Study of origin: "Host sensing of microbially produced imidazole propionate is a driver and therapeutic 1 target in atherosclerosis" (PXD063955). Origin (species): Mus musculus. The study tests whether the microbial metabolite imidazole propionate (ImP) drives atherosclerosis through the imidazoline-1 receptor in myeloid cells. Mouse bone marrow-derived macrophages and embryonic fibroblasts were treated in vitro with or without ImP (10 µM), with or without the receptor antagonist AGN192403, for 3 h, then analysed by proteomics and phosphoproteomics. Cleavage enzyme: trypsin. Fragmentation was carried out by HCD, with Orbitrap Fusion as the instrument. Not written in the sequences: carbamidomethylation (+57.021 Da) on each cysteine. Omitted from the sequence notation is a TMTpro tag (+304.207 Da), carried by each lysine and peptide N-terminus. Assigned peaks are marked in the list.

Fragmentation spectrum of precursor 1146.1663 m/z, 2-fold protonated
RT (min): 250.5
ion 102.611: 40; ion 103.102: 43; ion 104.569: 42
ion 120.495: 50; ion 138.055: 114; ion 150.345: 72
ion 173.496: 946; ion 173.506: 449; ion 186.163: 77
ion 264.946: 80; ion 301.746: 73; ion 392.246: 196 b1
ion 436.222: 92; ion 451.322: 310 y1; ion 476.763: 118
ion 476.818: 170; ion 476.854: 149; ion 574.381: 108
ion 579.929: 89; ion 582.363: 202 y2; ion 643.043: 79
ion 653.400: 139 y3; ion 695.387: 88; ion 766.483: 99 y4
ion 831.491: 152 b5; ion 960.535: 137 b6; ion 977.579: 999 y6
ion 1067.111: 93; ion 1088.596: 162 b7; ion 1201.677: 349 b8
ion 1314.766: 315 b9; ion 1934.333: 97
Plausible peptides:
#1 SPLTQEQLIPNLAMK	99%
PTMs: only the fixed ones | Chemical formula: C90[13C]14H177N21[15N]4O29S | Error: -1.5 ppm | Intensity explained: 50% | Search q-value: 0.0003 | Protein: E3 ubiquitin-protein ligase CHIP (Stub1, Q9WUD1) | Neutral mass: 2290.318 Da | Residues the ladder does not order: P2-Q5, P10-N11